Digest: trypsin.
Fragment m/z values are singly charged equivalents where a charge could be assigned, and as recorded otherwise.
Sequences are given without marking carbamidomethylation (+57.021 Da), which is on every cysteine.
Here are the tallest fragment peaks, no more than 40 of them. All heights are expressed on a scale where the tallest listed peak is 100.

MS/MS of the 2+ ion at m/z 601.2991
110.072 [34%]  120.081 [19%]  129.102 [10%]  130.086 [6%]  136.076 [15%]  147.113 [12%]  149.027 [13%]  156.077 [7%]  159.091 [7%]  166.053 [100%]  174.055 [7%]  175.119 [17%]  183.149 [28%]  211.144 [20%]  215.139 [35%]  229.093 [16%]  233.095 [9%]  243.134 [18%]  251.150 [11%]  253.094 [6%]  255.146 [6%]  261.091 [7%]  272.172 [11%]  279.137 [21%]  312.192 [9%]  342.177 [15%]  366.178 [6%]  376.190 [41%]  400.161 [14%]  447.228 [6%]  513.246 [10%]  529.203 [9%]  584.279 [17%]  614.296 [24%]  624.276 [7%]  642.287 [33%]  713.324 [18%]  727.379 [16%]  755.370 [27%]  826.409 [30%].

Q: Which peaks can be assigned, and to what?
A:
ion	m/z
y(1) +M(ox)	166.053
y(2) +L	279.137
y(3) +P	376.190
y(4) +A	447.228
b(2) +IE	243.134
b(5) +FDH	642.287
b(6) +L	755.370
b(7) +A	826.409
y(3)-CH4SO	312.192
b(5)-H2O	624.276
a(2)	215.139
a(5)	614.296
a(6)	727.379
internal PL-CO	183.149
internal PL	211.144
internal HL	251.150
internal DH	253.094
internal DHL	366.178
internal FDH	400.161
internal FDHL	513.246
internal EFDH	529.203
imm H	110.072
imm F	120.081

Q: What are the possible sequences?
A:
1. IEFDHLAPLM(ox)	0.99

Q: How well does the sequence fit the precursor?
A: The m/z should be 601.2997 in theory, so the error is -1.0 ppm.

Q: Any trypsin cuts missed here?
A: No, none.

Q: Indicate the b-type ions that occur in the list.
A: b2, b5, b6 and b7.

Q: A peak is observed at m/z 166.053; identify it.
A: m/z 166.053 corresponds to y(1), i.e. the last residue (M), charge 1+.